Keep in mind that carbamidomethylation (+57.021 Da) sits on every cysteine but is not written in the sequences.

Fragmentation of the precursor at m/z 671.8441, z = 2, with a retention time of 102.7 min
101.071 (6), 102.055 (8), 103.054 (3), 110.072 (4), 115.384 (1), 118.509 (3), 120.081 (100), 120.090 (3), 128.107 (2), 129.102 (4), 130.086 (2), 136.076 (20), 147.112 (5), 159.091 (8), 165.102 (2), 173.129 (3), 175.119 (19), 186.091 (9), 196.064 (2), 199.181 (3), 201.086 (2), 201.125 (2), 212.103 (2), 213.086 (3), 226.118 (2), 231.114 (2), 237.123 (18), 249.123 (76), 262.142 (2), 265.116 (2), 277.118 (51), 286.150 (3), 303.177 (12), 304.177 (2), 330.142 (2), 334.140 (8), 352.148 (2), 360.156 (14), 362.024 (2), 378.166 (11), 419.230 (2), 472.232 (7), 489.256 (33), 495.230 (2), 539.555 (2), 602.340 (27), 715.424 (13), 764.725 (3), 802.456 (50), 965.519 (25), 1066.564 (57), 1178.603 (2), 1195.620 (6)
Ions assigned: 175.119 (y1 +R) | 303.177 (y2 +Q) | 489.256 (y3 +W) | 602.340 (y4 +L) | 715.424 (y5 +L) | 802.456 (y6 +S) | 965.519 (y7 +Y) | 1066.564 (y8 +T) | 1195.620 (y9 +E) | 277.118 (b2 +FE) | 378.166 (b3 +T) | 286.150 (y2-NH3) | 472.232 (y3-NH3) | 360.156 (b3-H2O) | 249.123 (a2) | 173.129 (int. SL-CO) | 201.125 (int. SL) | 237.123 (int. TY-CO) | 265.116 (int. TY) | 334.140 (int. TYS-H2O) | 352.148 (int. TYS) | 101.071 (imm Q) | 102.055 (imm E) | 120.081 (imm F) | 136.076 (imm Y) | 159.091 (imm W)
Interpretation: FETYSLLWQR (very high, 99%)
Molecular formula: C64H91N15O17
Theoretical neutral mass: 1341.6717 Da
Backbone bonds with an ion: 9 of 9
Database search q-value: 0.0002
Protein: Origin recognition complex subunit 3 (Orc3, Q9JK30)
Measured neutral mass: 1341.674 Da
Residues whose order the peaks leave open: none

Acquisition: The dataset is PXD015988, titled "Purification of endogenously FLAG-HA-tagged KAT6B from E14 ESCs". The specimen is from Mus musculus. Digestion protease: trypsin. Spectra from Orbitrap Fusion Lumos, fragmentation method HCD.